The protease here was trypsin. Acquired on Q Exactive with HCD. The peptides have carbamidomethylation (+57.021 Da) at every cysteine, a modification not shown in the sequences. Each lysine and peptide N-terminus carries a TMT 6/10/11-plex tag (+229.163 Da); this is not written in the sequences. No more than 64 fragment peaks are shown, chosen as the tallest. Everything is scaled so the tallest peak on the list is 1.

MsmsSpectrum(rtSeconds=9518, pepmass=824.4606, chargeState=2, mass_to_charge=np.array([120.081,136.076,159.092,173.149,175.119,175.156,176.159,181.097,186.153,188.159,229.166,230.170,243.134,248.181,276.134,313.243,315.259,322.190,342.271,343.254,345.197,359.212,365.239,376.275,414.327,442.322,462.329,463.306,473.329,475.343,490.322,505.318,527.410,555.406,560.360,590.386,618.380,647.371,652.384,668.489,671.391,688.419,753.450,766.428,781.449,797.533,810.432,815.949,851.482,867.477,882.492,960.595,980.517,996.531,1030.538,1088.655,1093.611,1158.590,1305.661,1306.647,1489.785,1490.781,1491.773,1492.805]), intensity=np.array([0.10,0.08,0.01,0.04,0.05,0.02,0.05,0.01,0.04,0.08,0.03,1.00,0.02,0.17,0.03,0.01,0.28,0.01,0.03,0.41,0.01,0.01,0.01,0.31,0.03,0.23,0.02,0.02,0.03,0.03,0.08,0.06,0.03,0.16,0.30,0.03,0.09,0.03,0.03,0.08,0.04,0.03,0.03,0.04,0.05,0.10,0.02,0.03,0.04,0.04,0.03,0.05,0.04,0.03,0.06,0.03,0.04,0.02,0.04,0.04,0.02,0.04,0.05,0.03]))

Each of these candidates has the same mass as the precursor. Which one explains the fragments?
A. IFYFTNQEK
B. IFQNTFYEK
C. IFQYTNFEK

Answer C: IFQYTNFEK. The b and y ion matches total 6 for A, 8 for B and 14 for C.

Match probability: 99%
Fragment ions:
120.08: F immonium
136.08: Y immonium
230.17: whole tag
315.26: a1
343.25: b1
376.28: y1
462.33: a2
490.32: b2
505.32: y2
590.39: a3
618.38: b3
652.38: y3
753.45: a4
766.43: y4
781.45: b4
815.95: p-NH3++
867.48: y5
882.49: b5
996.53: b6
1030.54: y6
1158.59: y7
1305.66: y8
Probable second peptide in the scan: IVILEYQPSK/2 at m/z 824.51, with b2 442.32, y2 463.31, b3 555.41, y3 560.36, b4 668.49, y4 688.42, b5 797.53, y5 851.48, b6 960.60, y6 980.52, b7 1088.66, y7 1093.61